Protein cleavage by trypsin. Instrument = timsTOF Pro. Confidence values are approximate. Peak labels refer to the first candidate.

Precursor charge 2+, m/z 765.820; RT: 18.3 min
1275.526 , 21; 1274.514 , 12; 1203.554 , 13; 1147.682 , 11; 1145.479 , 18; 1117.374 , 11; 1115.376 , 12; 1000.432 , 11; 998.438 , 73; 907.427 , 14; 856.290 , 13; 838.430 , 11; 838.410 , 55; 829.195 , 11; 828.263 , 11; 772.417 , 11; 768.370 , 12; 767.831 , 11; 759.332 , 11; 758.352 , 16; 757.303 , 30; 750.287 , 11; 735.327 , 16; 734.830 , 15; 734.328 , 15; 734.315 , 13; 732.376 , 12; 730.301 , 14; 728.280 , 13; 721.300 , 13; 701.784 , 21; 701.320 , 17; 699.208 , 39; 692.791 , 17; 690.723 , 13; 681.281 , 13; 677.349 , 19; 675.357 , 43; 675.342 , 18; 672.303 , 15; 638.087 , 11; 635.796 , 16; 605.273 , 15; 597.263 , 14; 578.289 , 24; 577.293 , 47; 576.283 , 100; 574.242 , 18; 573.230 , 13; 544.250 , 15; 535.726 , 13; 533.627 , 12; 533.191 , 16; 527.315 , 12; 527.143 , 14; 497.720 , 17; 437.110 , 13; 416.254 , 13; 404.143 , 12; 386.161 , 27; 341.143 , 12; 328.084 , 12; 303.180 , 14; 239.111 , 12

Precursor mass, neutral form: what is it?
It comes to 1529.625 Da, via (m/z − 1.00728) × 2.

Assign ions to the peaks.
303.180 → y2 +QR
416.254 → y3 +L
576.283 → y4 +C(cam)
675.357 → y5 +V
838.430 → y6 +Y
998.438 → y7 +C(cam)
1145.479 → y8 +M(ox)
573.230 → y8^2
1274.514 → y9 +E
701.784 → y10^2 +Q
730.301 → y11^2 +G
386.161 → b4
533.191 → b5 +M(ox)
856.290 → b7 +C(cam)Y
1115.376 → b9 +VC(cam)
692.791 → y10-H2O^2
721.300 → y11-H2O^2
239.111 → b3-H2O
757.303 → prec-NH3^2
437.110 → internal EM(ox)C(cam)

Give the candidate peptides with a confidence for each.
* AGQEM(ox)C(cam)YVC(cam)LQR (99%)

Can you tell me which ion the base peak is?
m/z 576.283 = y4; the last 4 residues (CLQR), charge 1+.

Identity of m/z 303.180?
Peak m/z 303.180 -> y2: the last 2 residues (QR), charge 1+.

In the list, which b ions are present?
b4, b5, b7 and b9.